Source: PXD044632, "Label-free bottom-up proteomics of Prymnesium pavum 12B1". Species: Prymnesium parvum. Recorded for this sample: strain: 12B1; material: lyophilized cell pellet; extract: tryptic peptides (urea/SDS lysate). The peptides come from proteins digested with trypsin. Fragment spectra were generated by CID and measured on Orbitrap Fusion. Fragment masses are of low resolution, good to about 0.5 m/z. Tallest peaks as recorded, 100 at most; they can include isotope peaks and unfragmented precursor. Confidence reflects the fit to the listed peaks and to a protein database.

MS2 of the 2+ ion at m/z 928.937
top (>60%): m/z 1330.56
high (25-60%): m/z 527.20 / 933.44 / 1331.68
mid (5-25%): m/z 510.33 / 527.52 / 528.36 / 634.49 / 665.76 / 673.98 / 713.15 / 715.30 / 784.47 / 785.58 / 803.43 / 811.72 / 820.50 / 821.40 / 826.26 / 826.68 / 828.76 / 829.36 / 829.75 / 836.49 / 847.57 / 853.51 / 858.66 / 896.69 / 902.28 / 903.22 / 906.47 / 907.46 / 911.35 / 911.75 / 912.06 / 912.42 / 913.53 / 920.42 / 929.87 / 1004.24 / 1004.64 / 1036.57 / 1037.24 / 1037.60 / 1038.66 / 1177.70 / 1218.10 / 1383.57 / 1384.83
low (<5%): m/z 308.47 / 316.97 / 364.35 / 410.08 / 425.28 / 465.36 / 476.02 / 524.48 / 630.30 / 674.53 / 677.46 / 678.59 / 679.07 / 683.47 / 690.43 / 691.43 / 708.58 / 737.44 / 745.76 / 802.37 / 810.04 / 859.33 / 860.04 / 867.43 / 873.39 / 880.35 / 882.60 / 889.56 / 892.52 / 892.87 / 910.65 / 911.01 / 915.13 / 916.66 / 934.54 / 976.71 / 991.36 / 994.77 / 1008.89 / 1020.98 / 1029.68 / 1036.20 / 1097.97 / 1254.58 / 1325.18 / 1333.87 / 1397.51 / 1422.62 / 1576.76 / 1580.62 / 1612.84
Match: AELNVPNDAPGPGTYDAR 90%
PTMs: none | Chemical formula: C79H121N23O29 | Theoretical neutral mass: 1855.8701 Da | Explained intensity: 33% | Bond coverage: 5 of 17 | Species: Prymnesium parvum | Observed mass: 1855.859 Da
Explained peaks: 1330.56 is y13, 1331.68 is y13 isotope, 527.20 is b5, 933.44 is y9, 1004.64 is y10, 715.30 is y14++, 829.36 is y16++, 906.47 is b9-H2O, 510.33 is b5-NH3, 853.51 is b8, 934.54 is y9 isotope